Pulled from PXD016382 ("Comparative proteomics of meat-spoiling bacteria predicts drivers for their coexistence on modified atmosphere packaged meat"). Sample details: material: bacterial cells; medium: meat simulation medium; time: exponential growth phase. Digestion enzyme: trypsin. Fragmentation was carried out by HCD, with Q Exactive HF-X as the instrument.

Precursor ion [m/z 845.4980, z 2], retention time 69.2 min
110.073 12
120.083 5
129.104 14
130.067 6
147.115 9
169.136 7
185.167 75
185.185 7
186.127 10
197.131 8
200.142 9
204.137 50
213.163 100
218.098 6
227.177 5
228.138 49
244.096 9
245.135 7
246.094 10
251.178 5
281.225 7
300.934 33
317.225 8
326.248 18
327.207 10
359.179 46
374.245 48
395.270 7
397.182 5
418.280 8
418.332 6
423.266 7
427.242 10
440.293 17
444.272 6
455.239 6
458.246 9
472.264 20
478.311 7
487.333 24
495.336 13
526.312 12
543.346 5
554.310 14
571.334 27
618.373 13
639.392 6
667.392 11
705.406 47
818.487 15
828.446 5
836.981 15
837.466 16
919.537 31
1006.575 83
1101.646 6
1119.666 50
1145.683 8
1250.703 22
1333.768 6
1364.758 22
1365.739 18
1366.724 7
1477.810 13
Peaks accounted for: 129.10 (y1-H2O) | 147.12 (y1) | 185.17 (a2) | 186.13 (y2-H2O) | 200.14 (int. LN-CO) | 204.14 (y2) | 213.16 (b2) | 218.10 (int. NM-CO) | 228.14 (int. LN) | 245.14 (int. ML) | 246.09 (int. NM) | 317.23 (y3) | 326.25 (b3) | 327.21 (int. VLN) | 359.18 (int. LNM) | 374.25 (y4) | 423.27 (b4-NH3) | 440.29 (b4) | 458.25 (int. VLNM) | 472.26 (int. LNML) | 487.33 (y5) | 554.31 (b5-NH3) | 571.33 (b5) | 618.37 (y6) | 667.39 (b6-NH3) | 705.41 (y7) | 818.49 (y8) | 836.98 (p-NH3 2+) | 919.54 (y9) | 1006.58 (y10) | 1101.65 (y11-H2O) | 1119.67 (y11) | 1250.70 (y12) | 1364.76 (y13)
Call: LVLNMLSTISMIGIGK (99%)
Elemental formula: C75H136N18O21S2; Mass error: +14.5 ppm; Intensity explained: 77%; Bond coverage: 14 of 15; From protein: N-acetylmuramic acid 6-phosphate etherase (murQ, A0AAW8RF47); Location: 203-218; Organism: Carnobacterium divergens; Precursor neutral mass: 1688.981 Da